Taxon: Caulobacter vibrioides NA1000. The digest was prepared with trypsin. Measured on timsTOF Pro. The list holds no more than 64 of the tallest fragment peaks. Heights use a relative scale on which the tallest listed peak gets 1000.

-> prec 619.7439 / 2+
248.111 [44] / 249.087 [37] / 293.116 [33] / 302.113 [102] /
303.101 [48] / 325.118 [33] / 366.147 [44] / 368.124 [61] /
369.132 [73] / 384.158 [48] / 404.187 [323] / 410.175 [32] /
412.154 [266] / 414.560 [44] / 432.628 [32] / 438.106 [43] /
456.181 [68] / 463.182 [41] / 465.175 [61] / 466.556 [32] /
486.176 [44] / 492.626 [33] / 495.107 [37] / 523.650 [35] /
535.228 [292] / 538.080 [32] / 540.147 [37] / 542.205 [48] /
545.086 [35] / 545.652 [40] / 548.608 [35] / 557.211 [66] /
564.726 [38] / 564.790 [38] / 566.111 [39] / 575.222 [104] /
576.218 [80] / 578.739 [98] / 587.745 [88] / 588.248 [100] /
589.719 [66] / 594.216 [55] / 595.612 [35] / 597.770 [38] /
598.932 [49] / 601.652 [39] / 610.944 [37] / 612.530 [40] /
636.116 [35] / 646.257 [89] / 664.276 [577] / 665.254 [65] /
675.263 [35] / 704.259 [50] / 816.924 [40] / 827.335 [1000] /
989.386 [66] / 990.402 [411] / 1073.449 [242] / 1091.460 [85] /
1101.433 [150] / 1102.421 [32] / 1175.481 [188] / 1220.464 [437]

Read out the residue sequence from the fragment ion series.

Precursor m/z = 619.7439, charge = 2+, neutral mass = 1237.473 Da.

y series, read from the C-terminus, beginning at water plus a proton (19.018):
y(n) 404.187: +385.169 = residues not identified by this step
y(n) 535.228: +131.041 = M
y(n) 664.276: +129.048 = E
y(n) 827.335: +163.059 = Y
y(n) 990.402: +163.067 = Y
y(n) 1091.460: +101.058 = T
What remains between the final y ion and the whole peptide (MH+)? 147.02 = M(+15.99)

The b ions, taken from the N-terminus, build up from a proton (1.007):
b2 249.087: +248.080 = a gap that fits M(+15.99) + T (order open)
b3 412.154: +163.067 = Y
b4 575.222: +163.068 = Y
b5 704.259: +129.037 = E

What the steps support is M[+15.9949]TYYEM<385.169>; they leave the rest open.

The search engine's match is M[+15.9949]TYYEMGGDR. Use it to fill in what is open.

385.169 = GGDR (calculated 385.171)
The whole peptide comes to 1237.474 Da, against 1237.473 measured.

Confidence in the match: 0.99
Annotation: {"b2": 249.087, "int. YE": 293.116, "a3": 384.158, "y4": 404.187, "b3": 412.154, "y5": 535.228, "b4-H2O": 557.211, "b4": 575.222, "precursor-CH4SO++": 587.745, "precursor-CH4SO++ isotope": 588.248, "y6-H2O": 646.257, "y6": 664.276, "b5": 704.259, "y7": 827.335, "y8": 990.402, "y9-H2O": 1073.449, "y9": 1091.460}